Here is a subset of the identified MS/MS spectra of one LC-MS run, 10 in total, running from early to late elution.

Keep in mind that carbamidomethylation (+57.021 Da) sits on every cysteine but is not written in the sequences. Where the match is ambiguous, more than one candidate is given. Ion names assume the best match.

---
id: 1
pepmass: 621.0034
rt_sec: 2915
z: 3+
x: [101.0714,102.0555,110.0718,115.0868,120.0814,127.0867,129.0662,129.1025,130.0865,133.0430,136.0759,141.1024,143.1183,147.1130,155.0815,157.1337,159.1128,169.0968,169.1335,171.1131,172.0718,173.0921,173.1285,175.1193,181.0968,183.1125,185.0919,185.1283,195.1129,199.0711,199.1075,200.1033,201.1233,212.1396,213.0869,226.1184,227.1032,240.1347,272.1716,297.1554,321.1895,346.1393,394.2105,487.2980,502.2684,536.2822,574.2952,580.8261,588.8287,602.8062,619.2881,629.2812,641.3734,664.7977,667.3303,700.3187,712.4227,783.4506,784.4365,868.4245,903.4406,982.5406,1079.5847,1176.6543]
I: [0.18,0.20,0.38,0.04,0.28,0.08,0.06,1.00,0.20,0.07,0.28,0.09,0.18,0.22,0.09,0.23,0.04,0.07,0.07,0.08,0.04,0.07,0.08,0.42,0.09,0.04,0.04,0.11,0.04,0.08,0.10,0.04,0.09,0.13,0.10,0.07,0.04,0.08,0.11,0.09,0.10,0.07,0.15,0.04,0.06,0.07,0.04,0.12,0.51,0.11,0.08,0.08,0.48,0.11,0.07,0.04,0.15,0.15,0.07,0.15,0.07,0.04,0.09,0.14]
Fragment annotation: {"101.0714": "immonium Q", "102.0555": "immonium E", "157.1337": "a2", "175.1193": "y1", "185.1283": "b2", "226.1184": "int(APG)", "240.1347": "int(AAP)", "297.1554": "int(PAQ)", "321.1895": "y6++", "394.2105": "int(PPAQ)", "487.2980": "y4", "536.2822": "int(PPAQAA)", "588.8287": "y12++", "641.3734": "y6", "667.3303": "b7-H2O", "712.4227": "y7", "783.4506": "y8", "982.5406": "y10", "1079.5847": "y11", "1176.6543": "y12"}
Shortlist:
1. LANGSLEPPAQAAPGPSKR, almost certain
Cleavages seen: 9 of 18

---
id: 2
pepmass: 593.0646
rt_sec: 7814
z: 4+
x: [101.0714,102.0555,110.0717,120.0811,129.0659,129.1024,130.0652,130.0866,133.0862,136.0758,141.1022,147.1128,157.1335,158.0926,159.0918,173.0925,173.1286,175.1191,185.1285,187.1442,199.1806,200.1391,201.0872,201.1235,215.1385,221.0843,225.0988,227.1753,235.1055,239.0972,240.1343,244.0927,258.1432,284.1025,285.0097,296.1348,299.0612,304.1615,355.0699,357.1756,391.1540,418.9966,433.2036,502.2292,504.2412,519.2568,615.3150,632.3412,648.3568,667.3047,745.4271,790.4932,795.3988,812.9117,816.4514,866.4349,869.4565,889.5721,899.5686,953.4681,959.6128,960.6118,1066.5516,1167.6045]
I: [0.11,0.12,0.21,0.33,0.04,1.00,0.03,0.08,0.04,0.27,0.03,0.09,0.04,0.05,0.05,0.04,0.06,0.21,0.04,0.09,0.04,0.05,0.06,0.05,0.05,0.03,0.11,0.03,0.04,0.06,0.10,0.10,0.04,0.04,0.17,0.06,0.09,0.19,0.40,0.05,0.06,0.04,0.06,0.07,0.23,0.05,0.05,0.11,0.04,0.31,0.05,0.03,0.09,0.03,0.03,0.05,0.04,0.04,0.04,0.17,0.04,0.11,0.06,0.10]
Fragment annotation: {"101.0714": "immonium Q", "102.0555": "immonium E", "120.0811": "immonium F", "136.0758": "immonium Y", "158.0926": "y1-NH3", "175.1191": "y1", "304.1615": "y2", "357.1756": "int(DQL)", "433.2036": "y3", "502.2292": "b4-NH3", "504.2412": "y4", "519.2568": "b4", "615.3150": "b5-NH3", "632.3412": "b5", "648.3568": "y11++", "667.3047": "y5", "745.4271": "b6", "795.3988": "y6", "812.9117": "y14++", "866.4349": "y7", "869.4565": "y15++", "953.4681": "y8", "1066.5516": "y9", "1167.6045": "y10"}
Shortlist:
1. KFDQLLAEEKTISAKYAEER, almost certain
Cleavages seen: 14 of 19

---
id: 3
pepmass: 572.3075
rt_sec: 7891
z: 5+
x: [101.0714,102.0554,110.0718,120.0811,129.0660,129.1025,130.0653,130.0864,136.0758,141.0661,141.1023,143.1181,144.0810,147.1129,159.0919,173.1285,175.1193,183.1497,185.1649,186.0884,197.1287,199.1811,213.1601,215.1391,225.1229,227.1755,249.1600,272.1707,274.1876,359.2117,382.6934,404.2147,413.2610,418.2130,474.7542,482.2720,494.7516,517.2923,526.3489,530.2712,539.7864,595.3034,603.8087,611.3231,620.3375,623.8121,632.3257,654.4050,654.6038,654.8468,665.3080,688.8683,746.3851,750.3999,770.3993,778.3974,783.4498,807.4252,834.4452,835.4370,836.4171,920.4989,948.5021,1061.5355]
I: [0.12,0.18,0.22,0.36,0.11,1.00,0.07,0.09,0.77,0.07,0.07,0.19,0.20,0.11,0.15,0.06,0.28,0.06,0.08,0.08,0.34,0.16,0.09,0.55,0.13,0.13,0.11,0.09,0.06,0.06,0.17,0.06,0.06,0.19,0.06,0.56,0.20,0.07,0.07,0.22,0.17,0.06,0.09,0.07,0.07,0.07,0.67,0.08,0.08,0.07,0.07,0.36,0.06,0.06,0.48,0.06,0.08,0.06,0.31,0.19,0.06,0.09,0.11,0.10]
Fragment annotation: {"101.0714": "immonium Q", "102.0554": "a1", "110.0718": "immonium H", "136.0758": "immonium Y", "175.1193": "y1", "186.0884": "int(NA)", "215.1391": "a2", "225.1229": "b2-H2O", "274.1876": "y2", "413.2610": "y3-NH3", "482.2720": "y7++", "494.7516": "b9-H2O++", "526.3489": "y4-NH3", "530.2712": "b10-H2O++", "539.7864": "y8++", "595.3034": "y9-NH3++", "603.8087": "y9++", "623.8121": "y10-NH3++", "632.3257": "y10++", "654.4050": "y5-NH3", "688.8683": "y11++", "770.3993": "y12++", "783.4498": "y6-NH3", "834.4452": "y13++", "1061.5355": "y8-NH3"}
Shortlist:
1. ELGLGRHENAIKYLGQDYEQLRVR, highly likely
Cleavages seen: 9 of 23

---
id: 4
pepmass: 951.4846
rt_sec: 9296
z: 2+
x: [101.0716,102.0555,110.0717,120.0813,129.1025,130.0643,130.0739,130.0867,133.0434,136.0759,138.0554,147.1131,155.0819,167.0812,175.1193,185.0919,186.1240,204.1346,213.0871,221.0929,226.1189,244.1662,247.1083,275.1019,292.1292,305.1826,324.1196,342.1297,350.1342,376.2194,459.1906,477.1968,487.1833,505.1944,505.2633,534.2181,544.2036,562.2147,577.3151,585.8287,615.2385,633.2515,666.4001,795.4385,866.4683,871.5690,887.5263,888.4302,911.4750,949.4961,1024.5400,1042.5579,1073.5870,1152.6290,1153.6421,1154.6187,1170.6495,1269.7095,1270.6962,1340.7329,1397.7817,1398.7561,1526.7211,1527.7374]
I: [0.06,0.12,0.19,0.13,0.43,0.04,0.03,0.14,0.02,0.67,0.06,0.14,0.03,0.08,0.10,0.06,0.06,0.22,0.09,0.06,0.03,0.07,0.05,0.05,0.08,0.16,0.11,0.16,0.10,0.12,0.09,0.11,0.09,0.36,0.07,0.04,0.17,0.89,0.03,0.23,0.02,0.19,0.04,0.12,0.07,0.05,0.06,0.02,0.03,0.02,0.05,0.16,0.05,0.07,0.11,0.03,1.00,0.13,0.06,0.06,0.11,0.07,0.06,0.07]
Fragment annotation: {"101.0716": "immonium Q", "102.0555": "immonium E", "129.1025": "y1-H2O", "130.0867": "y1-NH3", "136.0759": "immonium Y", "147.1131": "y1", "155.0819": "int(PG)", "185.0919": "a2", "186.1240": "y2-H2O", "204.1346": "y2", "213.0871": "b2", "221.0929": "int(YG)", "292.1292": "int(YGA)", "305.1826": "y3", "324.1196": "b3-H2O", "342.1297": "b3", "350.1342": "int(EYG)", "376.2194": "y4", "477.1968": "a4", "487.1833": "b4-H2O", "505.1944": "b4", "505.2633": "y5", "534.2181": "a5", "544.2036": "b5-H2O", "562.2147": "b5", "577.3151": "y11-NH3++", "585.8287": "y11++", "615.2385": "b6-H2O", "633.2515": "b6", "887.5263": "y8", "1073.5870": "y10", "1152.6290": "y11-H2O", "1170.6495": "y11", "1269.7095": "y12", "1397.7817": "y14"}
Shortlist:
1. [-17.0265]-QTEYGAVPGERLLEATGK, almost certain
Cleavages seen: 13 of 17

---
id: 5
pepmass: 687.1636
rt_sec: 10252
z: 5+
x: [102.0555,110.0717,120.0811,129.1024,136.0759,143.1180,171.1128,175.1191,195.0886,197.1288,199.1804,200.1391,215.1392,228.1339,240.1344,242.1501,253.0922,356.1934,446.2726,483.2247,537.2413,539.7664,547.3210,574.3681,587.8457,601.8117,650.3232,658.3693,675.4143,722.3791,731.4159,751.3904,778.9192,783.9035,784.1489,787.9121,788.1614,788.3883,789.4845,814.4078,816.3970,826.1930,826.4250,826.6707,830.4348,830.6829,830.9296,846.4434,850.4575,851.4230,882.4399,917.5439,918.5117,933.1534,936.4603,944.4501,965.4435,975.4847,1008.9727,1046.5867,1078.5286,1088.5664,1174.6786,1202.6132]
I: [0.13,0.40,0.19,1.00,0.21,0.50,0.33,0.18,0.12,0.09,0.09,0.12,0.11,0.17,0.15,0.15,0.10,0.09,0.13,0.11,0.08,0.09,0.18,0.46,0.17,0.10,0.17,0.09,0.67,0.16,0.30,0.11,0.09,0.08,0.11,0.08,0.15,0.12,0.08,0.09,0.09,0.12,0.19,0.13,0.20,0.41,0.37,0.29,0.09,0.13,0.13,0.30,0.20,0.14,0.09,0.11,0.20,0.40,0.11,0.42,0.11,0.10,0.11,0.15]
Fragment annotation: {"102.0555": "immonium E", "110.0717": "immonium H", "129.1024": "y1-H2O", "136.0759": "immonium Y", "143.1180": "a2", "171.1128": "b2", "200.1391": "y3-NH3++", "574.3681": "y5", "587.8457": "y10++", "675.4143": "y6", "814.4078": "b14++", "917.5439": "y8", "936.4603": "b16++", "1046.5867": "y9", "1174.6786": "y10"}
Shortlist:
1. IGITNHDEYSLVRELMEEKKEEITGTLRK, highly likely
Cleavages seen: 8 of 28

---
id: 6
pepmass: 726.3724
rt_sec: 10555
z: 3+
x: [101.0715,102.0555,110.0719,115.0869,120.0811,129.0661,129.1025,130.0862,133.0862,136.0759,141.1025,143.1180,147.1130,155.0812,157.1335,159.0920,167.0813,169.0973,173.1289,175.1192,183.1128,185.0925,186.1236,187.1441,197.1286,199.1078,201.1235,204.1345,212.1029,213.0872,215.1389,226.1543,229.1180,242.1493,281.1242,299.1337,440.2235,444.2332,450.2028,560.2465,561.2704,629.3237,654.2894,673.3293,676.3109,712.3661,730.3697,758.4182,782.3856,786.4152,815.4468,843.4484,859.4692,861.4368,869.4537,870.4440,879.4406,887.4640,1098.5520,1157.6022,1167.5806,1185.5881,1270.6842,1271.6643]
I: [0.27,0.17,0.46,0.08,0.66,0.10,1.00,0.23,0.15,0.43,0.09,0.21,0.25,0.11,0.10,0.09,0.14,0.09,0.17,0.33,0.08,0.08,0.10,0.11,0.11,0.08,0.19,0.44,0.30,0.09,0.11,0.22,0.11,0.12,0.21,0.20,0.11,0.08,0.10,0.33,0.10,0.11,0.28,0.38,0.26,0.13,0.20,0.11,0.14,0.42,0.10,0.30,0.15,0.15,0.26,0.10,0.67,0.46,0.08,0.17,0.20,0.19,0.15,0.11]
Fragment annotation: {"101.0715": "immonium Q", "102.0555": "immonium E", "120.0811": "immonium F", "129.1025": "y1-H2O", "130.0862": "y1-NH3", "136.0759": "immonium Y", "147.1130": "y1", "173.1289": "int(SI-CO)", "183.1128": "int(SI-H2O)", "186.1236": "y2-H2O", "187.1441": "int(LT-CO)", "197.1286": "int(LT-H2O)", "199.1078": "int(TP)", "201.1235": "int(SI)", "204.1345": "y2", "212.1029": "int(PN)", "215.1389": "int(LT)", "226.1543": "int(PK)", "281.1242": "int(PNS-H2O)", "299.1337": "int(PNS)", "440.2235": "y8++", "444.2332": "b7++", "450.2028": "y4", "560.2465": "b4", "654.2894": "y6", "673.3293": "b5", "676.3109": "int(PKGFMD)", "758.4182": "a6", "782.3856": "y7", "786.4152": "b6", "859.4692": "a7", "861.4368": "y8-H2O", "869.4537": "b7-H2O", "870.4440": "b7-NH3", "879.4406": "y8", "887.4640": "b7", "1098.5520": "b9", "1157.6022": "a10", "1167.5806": "b10-H2O", "1185.5881": "b10"}
Shortlist:
1. [-17.0265]-QRYEILTPNSIPKGFMDGK, almost certain
Cleavages seen: 12 of 18

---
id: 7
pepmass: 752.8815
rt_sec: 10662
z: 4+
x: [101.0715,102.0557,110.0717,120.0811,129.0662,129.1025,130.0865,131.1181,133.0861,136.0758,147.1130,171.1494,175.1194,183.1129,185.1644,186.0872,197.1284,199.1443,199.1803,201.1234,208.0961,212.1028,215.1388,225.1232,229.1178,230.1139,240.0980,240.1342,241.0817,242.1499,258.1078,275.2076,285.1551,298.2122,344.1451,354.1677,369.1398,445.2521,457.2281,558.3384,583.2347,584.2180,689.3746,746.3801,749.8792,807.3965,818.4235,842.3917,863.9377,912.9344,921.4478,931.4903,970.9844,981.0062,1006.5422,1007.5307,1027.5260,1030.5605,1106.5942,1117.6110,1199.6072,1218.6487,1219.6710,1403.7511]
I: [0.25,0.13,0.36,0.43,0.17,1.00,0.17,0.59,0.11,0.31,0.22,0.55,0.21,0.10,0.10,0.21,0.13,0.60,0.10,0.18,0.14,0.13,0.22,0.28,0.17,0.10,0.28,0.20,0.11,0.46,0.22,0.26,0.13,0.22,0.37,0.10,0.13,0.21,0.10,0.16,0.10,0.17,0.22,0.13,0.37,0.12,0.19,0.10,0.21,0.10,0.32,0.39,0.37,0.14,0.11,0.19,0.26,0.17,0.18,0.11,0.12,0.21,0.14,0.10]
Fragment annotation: {"101.0715": "immonium Q", "102.0557": "immonium E", "110.0717": "immonium H", "129.1025": "y1-H2O", "130.0865": "y1-NH3", "147.1130": "y1", "225.1232": "b2-NH3", "242.1499": "b2", "275.2076": "y2", "344.1451": "int(LDD)", "457.2281": "int(LDDL)", "749.8792": "y12++", "807.3965": "y13++", "842.3917": "b7", "863.9377": "y14++", "912.9344": "y15-NH3++", "921.4478": "y15++", "970.9844": "y16++", "1027.5260": "y17++"}
Shortlist:
1. LQQELDDLLVDLDHQRQSACNLEKK, highly likely
Cleavages seen: 10 of 24
Further peaks fit a co-eluting peptide: VVVVGDQSAGKTSVLEMIAQAR/3 at m/z 753.41, with y1 175.1194, b2 199.1443, b3 298.2122, y4 445.2521, y5 558.3384, y6 689.3746, y7 818.4235, y10 1117.6110, y11 1218.6487

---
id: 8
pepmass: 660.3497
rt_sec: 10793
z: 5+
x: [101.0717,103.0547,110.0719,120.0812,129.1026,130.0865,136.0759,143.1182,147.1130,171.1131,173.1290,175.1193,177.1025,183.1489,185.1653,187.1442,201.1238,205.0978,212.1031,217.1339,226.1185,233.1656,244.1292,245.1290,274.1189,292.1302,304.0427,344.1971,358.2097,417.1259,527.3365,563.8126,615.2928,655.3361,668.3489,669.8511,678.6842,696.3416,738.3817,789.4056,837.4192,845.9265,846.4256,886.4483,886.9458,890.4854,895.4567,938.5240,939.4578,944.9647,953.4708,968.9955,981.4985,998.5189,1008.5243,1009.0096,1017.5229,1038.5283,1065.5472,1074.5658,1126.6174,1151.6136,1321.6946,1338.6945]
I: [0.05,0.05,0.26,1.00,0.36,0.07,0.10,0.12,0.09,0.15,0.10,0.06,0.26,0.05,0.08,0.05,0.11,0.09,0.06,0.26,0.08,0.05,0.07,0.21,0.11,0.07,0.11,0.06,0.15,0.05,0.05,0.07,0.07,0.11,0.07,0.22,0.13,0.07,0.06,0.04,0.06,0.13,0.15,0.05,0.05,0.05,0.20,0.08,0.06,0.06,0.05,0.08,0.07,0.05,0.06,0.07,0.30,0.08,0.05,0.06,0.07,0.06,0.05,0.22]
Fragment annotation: {"110.0719": "immonium H", "120.0812": "immonium F", "129.1026": "y1-H2O", "130.0865": "y1-NH3", "143.1182": "a2", "147.1130": "y1", "171.1131": "b2", "173.1290": "int(TV-CO)", "177.1025": "int(GF-CO)", "201.1238": "int(TV)", "205.0978": "int(GF)", "212.1031": "int(NP)", "217.1339": "int(PF-CO)", "244.1292": "y2-NH3", "245.1290": "int(PF)", "274.1189": "int(FGS-H2O)", "292.1302": "int(FGS)", "344.1971": "int(PFV)", "358.2097": "y3", "563.8126": "y9++", "615.2928": "y5", "669.8511": "y11++", "678.6842": "y17+++", "738.3817": "y12++", "837.4192": "y14-NH3++", "845.9265": "y14++", "846.4256": "y14++ M+1", "886.4483": "y15-H2O++", "886.9458": "y15-NH3++", "895.4567": "y15++", "968.9955": "y16++", "981.4985": "y8-NH3", "998.5189": "y8", "1008.5243": "y17-H2O++", "1009.0096": "y17-NH3++", "1017.5229": "y17++", "1065.5472": "y18-NH3++", "1126.6174": "y9", "1151.6136": "b11", "1338.6945": "y11"}
Shortlist:
1. IGFGSFVDKTVLPFVNTHPDKLRNPCPNK, highly likely
Cleavages seen: 13 of 28

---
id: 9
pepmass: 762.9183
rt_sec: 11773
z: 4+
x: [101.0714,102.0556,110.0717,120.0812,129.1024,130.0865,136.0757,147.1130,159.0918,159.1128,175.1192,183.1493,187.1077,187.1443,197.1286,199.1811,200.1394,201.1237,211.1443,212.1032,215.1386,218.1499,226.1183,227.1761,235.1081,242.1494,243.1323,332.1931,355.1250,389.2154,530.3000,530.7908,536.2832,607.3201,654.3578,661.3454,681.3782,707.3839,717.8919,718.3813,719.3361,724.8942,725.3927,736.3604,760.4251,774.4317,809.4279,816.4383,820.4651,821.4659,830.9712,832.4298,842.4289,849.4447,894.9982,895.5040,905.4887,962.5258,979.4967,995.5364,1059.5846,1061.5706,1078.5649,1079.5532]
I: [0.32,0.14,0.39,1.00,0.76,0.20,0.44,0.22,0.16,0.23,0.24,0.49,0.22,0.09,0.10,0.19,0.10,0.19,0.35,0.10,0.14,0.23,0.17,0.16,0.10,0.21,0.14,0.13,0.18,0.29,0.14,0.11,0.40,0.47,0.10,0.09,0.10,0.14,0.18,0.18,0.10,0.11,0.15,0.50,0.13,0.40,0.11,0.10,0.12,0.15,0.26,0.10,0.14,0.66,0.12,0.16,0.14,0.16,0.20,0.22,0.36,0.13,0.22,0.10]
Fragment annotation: {"101.0714": "immonium Q", "102.0556": "immonium E", "110.0717": "immonium H", "120.0812": "immonium F", "129.1024": "y1-H2O", "130.0865": "y1-NH3", "147.1130": "y1", "159.1128": "a2", "183.1493": "int(PL-CO)", "187.1077": "b2", "199.1811": "int(II-CO)", "200.1394": "y2-H2O", "201.1237": "y2-NH3", "211.1443": "int(PL)", "212.1032": "int(NP)", "215.1386": "int(LE-CO)", "218.1499": "y2", "226.1183": "b3-H2O", "227.1761": "int(II)", "242.1494": "int(LQ)", "243.1323": "int(LE)", "332.1931": "y3", "389.2154": "y4", "530.3000": "y10++", "536.2832": "y5", "607.3201": "y6", "661.3454": "b13++", "717.8919": "b14++", "719.3361": "y7-NH3", "736.3604": "y7", "774.4317": "b15++", "830.9712": "b16++", "832.4298": "y8-NH3", "842.4289": "b9", "849.4447": "y8", "894.9982": "b17++", "895.5040": "b17++ M+1", "962.5258": "y9", "979.4967": "b10", "995.5364": "b19++", "1059.5846": "y10", "1078.5649": "b11"}
Shortlist:
1. VSGGGEKVQHVKDIILQSNPLLEAFGNAK, almost certain
Cleavages seen: 19 of 28

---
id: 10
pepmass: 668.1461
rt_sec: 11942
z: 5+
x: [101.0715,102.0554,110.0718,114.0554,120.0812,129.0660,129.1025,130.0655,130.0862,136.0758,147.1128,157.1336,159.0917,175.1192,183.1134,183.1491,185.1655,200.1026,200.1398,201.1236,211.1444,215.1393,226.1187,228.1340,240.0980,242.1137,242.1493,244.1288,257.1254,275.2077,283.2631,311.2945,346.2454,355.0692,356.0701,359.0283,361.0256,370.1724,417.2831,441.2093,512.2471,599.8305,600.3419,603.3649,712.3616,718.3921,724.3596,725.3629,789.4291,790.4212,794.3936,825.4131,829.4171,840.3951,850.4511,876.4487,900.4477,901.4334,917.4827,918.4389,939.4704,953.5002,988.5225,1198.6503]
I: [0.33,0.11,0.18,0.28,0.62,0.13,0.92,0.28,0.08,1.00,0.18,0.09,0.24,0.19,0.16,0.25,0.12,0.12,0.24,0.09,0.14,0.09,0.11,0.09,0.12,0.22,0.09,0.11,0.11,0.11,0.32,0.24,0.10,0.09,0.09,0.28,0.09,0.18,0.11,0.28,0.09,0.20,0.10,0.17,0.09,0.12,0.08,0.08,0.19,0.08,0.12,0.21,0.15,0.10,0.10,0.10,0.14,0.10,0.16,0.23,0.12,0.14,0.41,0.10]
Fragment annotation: {"101.0715": "immonium Q", "114.0554": "b1", "120.0812": "immonium F", "129.1025": "y1-H2O", "130.0862": "y1-NH3", "136.0758": "immonium Y", "147.1128": "y1", "159.0917": "immonium W", "183.1491": "int(PL-CO)", "200.1026": "int(QA)", "200.1398": "int(AK)", "211.1444": "int(PL)", "228.1340": "int(IN)", "242.1137": "b2", "244.1288": "int(DK)", "257.1254": "int(QQ)", "275.2077": "y2", "346.2454": "y3", "370.1724": "b3", "417.2831": "y4", "441.2093": "b4", "512.2471": "b5", "599.8305": "y11++", "603.3649": "y5", "718.3921": "y6", "789.4291": "y7", "917.4827": "y8", "918.4389": "b8", "988.5225": "y9", "1198.6503": "y11"}
Shortlist:
1. [+42.0106]-AQQAADKYLYVDKNFINNPLAQADWAAKK, almost certain
Cleavages seen: 16 of 28

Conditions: Source species: Homo sapiens. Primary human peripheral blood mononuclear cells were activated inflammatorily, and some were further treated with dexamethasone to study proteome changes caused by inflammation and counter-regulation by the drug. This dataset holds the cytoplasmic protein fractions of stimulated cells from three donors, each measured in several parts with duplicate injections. Sample conditions: material: peripheral blood mononuclear cells; treatment: inflammatory stimulation; extract: cytoplasmic protein fraction; method: Q Exactive, shotgun LC-MS/MS. Digestion: trypsin. The spectra were recorded with HCD fragmentation.